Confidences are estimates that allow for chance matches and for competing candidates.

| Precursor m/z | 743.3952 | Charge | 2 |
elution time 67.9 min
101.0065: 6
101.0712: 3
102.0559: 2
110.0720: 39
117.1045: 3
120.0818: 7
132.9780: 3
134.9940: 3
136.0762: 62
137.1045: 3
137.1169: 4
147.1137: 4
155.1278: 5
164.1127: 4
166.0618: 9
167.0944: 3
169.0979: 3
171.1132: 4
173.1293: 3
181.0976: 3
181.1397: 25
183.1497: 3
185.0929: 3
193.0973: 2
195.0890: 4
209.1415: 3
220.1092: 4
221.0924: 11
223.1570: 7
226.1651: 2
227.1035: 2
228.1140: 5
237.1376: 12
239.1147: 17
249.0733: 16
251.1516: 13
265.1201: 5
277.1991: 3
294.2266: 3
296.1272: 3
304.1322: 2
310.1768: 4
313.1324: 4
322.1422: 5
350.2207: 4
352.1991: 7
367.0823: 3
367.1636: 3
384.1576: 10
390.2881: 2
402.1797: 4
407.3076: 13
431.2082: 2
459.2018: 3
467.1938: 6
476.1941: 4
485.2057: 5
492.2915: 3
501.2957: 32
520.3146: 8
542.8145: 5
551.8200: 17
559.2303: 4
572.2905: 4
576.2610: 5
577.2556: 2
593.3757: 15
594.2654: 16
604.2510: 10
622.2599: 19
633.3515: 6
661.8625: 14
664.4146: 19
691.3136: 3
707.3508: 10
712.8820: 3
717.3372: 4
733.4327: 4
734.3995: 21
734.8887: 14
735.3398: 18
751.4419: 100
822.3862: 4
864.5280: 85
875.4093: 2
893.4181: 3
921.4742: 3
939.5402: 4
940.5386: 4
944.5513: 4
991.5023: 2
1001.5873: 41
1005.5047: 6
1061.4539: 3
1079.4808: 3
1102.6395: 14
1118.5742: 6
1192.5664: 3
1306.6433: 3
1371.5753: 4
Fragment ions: y1 +R[Label:13C(6)] (181.1397), y2 +L (294.2266), y3 +L (407.3076), y5 +GE (593.3757), y6 +A (664.4146), y7 +S (751.4419), y8 +L (864.5280), y9 +H (1001.5873), y9^2+ (501.2957), y10 +T (1102.6395), y10^2+ (551.8200), y11^2+ +Y (633.3515), y12^2+ +G (661.8625), b2 +YG (221.0924), b3 +Y (384.1576), b4 +T (485.2057), b5 +H (622.2599), b6 +L (735.3398), b7 +S (822.3862), b8 +A (893.4181), b10 +GE (1079.4808), b11 +L (1192.5664), y1-NH3 (164.1127), y2-NH3 (277.1991), y7-H2O (733.4327), y9-H2O^2+ (492.2915), y10-H2O^2+ (542.8145), b4-H2O (467.1938), b5-H2O (604.2510), b6-H2O (717.3372), b8-H2O (875.4093), a2 (193.0973), a5 (594.2654), a6 (707.3508), precursor-H2O^2+ (734.3995), precursor-NH3^2+ (734.8887), internal-HL-CO (223.1570), internal-TH (239.1147), internal-HL (251.1516), internal-YT (265.1201), internal-GYT-H2O (304.1322), internal-GYT (322.1422), internal-THL (352.1991), internal-YTH (402.1797), internal-GYTH (459.2018), imm(E) (102.0559), imm(H) (110.0720), imm(Y) (136.0762)
Proposed sequence: YGYTHLSAGELLR[Label:13C(6)] 99%
Formula: C61[13C]6H102N18O20; Monoisotopic mass: 1484.7719 Da; Bonds covered: 11 of 12; Observed mass: 1484.776 Da; Order not shown by the fragments: G9-E10

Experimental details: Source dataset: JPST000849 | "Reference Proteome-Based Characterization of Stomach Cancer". Species: Homo sapiens. Gastric cancer cell lysates mixed with a heavy SILAC-labelled reference proteome, digested, peptides fractionated, and fractions analysed by LC-MS/MS on a Q Exactive. Sample conditions: strain: SNU-16; material: cells; health: stomach cancer; fraction: fraction 6. The protease used was trypsin. Fragment spectra were generated by HCD and measured on Q Exactive.